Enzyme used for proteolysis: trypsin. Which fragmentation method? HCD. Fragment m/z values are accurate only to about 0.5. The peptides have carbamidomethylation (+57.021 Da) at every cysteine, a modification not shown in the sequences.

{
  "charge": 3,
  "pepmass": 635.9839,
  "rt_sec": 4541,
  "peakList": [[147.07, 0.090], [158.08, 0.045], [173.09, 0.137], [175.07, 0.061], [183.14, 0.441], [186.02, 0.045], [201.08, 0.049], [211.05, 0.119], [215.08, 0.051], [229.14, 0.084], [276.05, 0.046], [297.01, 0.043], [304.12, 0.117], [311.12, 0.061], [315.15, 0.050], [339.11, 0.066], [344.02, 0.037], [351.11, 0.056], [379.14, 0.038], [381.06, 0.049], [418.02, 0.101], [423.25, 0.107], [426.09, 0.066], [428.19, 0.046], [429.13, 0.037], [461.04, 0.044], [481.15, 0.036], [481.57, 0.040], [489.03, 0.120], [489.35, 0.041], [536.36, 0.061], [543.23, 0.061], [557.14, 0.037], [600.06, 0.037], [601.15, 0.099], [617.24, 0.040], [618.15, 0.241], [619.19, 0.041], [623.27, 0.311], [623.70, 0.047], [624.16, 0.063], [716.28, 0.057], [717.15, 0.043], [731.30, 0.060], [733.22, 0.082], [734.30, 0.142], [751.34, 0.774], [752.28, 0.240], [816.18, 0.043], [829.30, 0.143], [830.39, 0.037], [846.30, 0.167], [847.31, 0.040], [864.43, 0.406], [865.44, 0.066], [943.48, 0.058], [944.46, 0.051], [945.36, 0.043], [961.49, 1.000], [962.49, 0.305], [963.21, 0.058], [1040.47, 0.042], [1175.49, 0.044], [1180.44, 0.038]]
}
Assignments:
m/z 423.25: y3 +FTR
m/z 536.36: y4 +I
m/z 623.27: y5 +S
m/z 751.34: y6 +Q
m/z 864.43: y7 +I
m/z 961.49: y8 +P
m/z 481.15: y8(2+)
m/z 1175.49: y10 +DV
m/z 304.12: b2 +(carb)-ME
m/z 418.02: b3 +N
m/z 489.03: b4 +A
m/z 618.15: b5 +E
m/z 731.30: b6 +L
m/z 846.30: b7 +D
m/z 158.08: y1-NH3
m/z 734.30: y6-NH3
m/z 943.48: y8-H2O
m/z 600.06: b5-H2O
m/z 601.15: b5-NH3
m/z 829.30: b7-NH3
m/z 147.07: a1
m/z 733.22: b13-H2O(2+) or y6-H2O
m/z 619.19: b5 13C
m/z 752.28: y6 13C
m/z 830.39: b7-NH3 13C
m/z 847.31: b7 13C
m/z 865.44: y7 13C
m/z 962.49: y8 13C
Putative IDs: {"(carb)-MENAELDVPIQSIFTR": "80%"}